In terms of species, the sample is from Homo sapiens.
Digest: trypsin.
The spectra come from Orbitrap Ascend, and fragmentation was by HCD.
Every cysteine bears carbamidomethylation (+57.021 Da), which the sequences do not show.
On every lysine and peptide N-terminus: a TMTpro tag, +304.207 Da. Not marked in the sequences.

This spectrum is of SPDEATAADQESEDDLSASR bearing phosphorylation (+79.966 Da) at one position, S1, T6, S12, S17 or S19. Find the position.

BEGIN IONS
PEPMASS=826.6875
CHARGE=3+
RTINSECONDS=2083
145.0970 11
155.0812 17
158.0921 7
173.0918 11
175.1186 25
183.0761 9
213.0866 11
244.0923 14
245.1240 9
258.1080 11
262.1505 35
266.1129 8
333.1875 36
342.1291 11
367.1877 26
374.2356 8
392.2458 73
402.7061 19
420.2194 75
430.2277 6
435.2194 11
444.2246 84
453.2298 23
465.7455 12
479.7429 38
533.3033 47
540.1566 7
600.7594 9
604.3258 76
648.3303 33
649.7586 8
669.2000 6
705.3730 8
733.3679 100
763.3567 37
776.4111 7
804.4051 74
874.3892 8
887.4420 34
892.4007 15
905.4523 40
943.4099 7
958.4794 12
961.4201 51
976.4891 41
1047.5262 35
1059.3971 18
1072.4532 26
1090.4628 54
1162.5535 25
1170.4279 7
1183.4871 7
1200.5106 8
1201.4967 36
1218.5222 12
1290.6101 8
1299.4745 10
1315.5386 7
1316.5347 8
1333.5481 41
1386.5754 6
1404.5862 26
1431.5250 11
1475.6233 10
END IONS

The site is S12, and the peptide is written SPDEATAADQES[+79.9663]EDDLSASR. With the modification on S12 there is a fit to y(4) at 420.2194, y(5) at 533.3033 and y(7) at 763.3567; with it on S17 there is not. S12 accounts for b(6) at 905.4523, b(7) at 976.4891 and b(8) at 1047.5262, which T6 cannot do. Putting the modification on S12 matches y(4) at 420.2194, y(5) at 533.3033 and y(7) at 763.3567; putting it on S19 does not.

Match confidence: 99%
Fragment annotation: 733.3679 = b(4), 604.3258 = b(3), 420.2194 = y(4), 804.4051 = b(5), 392.2458 = b(1), 1090.4628 = y(10)-H3PO4, 961.4201 = y(9)-H3PO4, 533.3033 = y(5), 976.4891 = b(7), 1333.5481 = y(12)-H3PO4, 905.4523 = b(6), 763.3567 = y(7), 333.1875 = y(3), 1047.5262 = b(8), 262.1505 = y(2), 887.4420 = b(6)-H2O, 648.3303 = y(6), 1404.5862 = y(13)-H3PO4, 175.1186 = y(1), 1162.5535 = b(9), 1059.3971 = y(9), 155.0812 = internal-AT-H2O, 892.4007 = y(8), 244.0923 = internal-DQ, 1218.5222 = y(11)-H3PO4, 958.4794 = b(7)-H2O, 173.0918 = internal-AT, 258.1080 = internal-QE, 342.1291 = internal-PDE, 213.0866 = internal-PD, 145.0970 = internal-AT-CO, 1431.5250 = y(12), 1475.6233 = y(14)-H3PO4, 1299.4745 = y(11)-NH3, 245.1240 = y(2)-NH3, 705.3730 = a(4), 874.3892 = y(8)-H2O, 1290.6101 = b(10), 158.0921 = y(1)-NH3, 1170.4279 = y(10)-H2O, 776.4111 = a(5)